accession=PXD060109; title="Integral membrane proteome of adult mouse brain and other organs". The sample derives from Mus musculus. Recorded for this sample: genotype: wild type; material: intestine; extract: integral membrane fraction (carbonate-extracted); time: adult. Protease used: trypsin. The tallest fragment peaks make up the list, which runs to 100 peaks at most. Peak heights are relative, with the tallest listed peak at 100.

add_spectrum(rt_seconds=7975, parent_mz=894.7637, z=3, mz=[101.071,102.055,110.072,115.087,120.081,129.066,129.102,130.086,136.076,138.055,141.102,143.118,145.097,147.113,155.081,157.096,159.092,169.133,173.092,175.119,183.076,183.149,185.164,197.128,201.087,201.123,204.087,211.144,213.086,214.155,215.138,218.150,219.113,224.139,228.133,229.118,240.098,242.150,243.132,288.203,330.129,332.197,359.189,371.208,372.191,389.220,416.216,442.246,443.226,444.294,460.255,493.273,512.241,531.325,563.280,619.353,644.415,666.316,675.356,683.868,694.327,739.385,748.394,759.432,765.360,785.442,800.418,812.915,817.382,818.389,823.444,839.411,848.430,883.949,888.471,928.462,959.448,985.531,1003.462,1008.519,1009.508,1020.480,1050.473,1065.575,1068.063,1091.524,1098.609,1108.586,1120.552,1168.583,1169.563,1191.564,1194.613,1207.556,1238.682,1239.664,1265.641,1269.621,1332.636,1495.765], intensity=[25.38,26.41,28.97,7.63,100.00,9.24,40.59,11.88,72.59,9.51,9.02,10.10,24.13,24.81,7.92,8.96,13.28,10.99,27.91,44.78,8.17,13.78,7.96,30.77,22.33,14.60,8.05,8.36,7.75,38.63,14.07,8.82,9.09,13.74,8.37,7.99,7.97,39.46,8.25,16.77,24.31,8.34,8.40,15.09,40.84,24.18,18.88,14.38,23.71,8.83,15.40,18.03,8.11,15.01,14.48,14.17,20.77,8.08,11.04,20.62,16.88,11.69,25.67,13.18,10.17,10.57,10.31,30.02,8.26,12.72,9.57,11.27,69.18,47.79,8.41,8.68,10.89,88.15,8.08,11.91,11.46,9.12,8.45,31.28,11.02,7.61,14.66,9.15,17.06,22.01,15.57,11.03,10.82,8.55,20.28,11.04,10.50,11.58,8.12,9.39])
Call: [+27.9949]-TAELSLDQFHDKTPYTIMFGPDK [0.50]; else T[+27.9949]AELSLDQFHDKTPYTIMFGPDK [0.15]
Localization is not certain.
Neutral mass: 2681.269 Da
Interpreted peaks (first sequence): 101.071 -> imm(Q), 102.055 -> a1, 110.072 -> imm(H), 120.081 -> imm(F), 129.102 -> y1-H2O, 130.086 -> y1-NH3, 136.076 -> imm(Y), 147.113 -> y1, 173.092 -> a2, 183.076 -> b2-H2O, 201.087 -> b2, 330.129 -> b3, 359.189 -> y3, 416.216 -> y4, 512.241 -> b5-H2O, 563.280 -> y5, 694.327 -> y6, 1020.480 -> y17++, 1120.552 -> y19++, 1168.583 -> y10, 1269.621 -> y11